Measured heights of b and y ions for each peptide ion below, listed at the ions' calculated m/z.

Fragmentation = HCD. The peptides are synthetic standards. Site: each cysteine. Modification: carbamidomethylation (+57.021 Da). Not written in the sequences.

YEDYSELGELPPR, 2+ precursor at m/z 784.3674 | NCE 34
175.119 999 y1
272.172 33 y2
293.113 49 b2
369.224 156 y3
408.140 78 b3
482.309 63 y4
668.373 103 y6
781.457 80 y7
910.499 52 y8
997.531 95 y9
1275.622 92 y11
1393.616 134 b12

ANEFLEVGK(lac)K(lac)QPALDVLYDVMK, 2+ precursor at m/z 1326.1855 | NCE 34
147.113 122 y1
186.087 389 b2
278.153 215 y2
315.130 712 b3
377.222 205 y3
462.198 288 b4
492.249 405 y4
575.282 186 b5
655.312 368 y5
704.325 142 b6
768.396 416 y6
803.393 96 b7
860.415 29 b8
867.464 326 y7
982.491 258 y8
1060.531 68 b9
1095.575 130 y9
1095.590 130 y18^2
1166.613 79 y10
1260.647 38 b10
1263.665 999 y11
1391.724 104 y12
1591.840 181 y13
1848.978 159 y15
1948.046 53 y16

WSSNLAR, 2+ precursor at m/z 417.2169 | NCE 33
175.119 999 y1
246.156 42 y2
274.119 49 b2
361.151 32 b3
647.347 249 y6
659.315 29 b6

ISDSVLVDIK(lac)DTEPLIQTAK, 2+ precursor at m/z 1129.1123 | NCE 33
147.113 109 y1
201.123 161 b2
218.150 81 y2
316.150 201 b3
319.198 175 y3
403.182 148 b4
447.256 348 y4
502.251 515 b5
560.340 254 y5
615.335 134 b6
714.403 63 b7
744.377 25 b13^2
770.477 999 y7
829.430 72 b8
899.520 77 y8
1000.567 202 y9
1115.594 273 y10
1315.710 360 y11
1428.794 135 y12
1543.821 363 y13
1642.890 161 y14
1755.974 75 y15

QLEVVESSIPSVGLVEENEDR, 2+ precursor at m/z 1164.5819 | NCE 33
175.119 78 y1
242.150 33 b2
533.231 48 y4
662.274 46 y5
791.317 34 y6
1060.491 170 y9
1343.644 999 y12
1456.728 34 y13
1543.760 45 y14
1630.792 46 y15

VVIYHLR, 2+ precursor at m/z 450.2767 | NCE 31
175.119 914 y1
199.144 624 b2
288.203 240 y2
294.666 102 y4^2
312.228 47 b3
351.208 275 y5^2
400.742 101 y6^2
425.262 270 y3
475.292 27 b4
588.325 574 y4
612.350 2 b5
701.409 999 y5
800.478 125 y6